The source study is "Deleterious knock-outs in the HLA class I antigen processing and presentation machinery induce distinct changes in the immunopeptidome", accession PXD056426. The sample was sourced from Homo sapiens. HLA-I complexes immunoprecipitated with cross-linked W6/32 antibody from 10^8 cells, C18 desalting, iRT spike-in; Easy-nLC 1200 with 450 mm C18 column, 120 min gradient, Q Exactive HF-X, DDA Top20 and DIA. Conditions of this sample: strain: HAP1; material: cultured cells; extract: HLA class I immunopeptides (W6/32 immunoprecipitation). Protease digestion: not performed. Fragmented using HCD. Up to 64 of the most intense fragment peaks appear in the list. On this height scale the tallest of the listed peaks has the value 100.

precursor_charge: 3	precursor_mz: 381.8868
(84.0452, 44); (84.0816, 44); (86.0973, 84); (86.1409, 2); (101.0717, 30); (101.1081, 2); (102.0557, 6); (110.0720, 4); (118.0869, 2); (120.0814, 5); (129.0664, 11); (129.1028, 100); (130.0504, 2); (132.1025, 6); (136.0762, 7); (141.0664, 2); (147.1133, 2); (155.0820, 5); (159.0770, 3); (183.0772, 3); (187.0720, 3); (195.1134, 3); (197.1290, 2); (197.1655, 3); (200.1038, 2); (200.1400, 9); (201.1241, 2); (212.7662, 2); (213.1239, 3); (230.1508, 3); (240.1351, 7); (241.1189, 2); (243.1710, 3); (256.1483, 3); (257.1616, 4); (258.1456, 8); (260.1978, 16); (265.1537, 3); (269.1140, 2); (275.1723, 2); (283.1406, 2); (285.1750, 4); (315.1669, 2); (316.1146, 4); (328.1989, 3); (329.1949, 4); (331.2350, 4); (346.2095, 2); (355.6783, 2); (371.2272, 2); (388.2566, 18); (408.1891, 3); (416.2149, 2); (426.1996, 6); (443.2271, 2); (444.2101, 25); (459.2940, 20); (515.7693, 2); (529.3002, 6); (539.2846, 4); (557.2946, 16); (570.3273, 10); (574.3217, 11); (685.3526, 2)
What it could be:
* KEGEIQAGAKL: very high
Mods: none
Chemical formula: C49H86N14O17
Monoisotopic mass: 1142.6295 Da
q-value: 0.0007
From protein: Cytoplasmic dynein 1 intermediate chain 2 (DYNC1I2, Q13409)
Species: Homo sapiens
Stretches of unproven order: K1-E2
Fragment annotation: [(84.05, "Imm-E-H2O"), (84.08, "Imm-K-NH3"), (86.10, "Imm-L/I"), (101.07, "Imm-Q"), (101.11, "a(1)+"), (102.06, "Imm-E"), (129.07, "AG internal"), (132.10, "y(1)+"), (159.08, "EG-CO internal"), (187.07, "EG internal"), (200.10, "QA internal"), (200.14, "AK internal"), (230.15, "y(5)++"), (240.14, "b(2)-H2O+"), (241.12, "b(2)-NH3+"), (243.17, "y(2)-NH3+"), (257.16, "GAK internal"), (258.15, "b(2)+"), (260.20, "y(2)+"), (315.17, "b(3)+"), (316.11, "EGE internal"), (328.20, "AGAK internal"), (331.24, "y(3)+"), (371.23, "y(4)-NH3+"), (388.26, "y(4)+"), (416.21, "a(4)+"), (426.20, "b(4)-H2O+"), (444.21, "b(4)+"), (459.29, "y(5)+"), (529.30, "a(5)+"), (539.28, "b(5)-H2O+"), (557.29, "b(5)+"), (570.33, "y(6)-NH3+"), (685.35, "b(6)+")]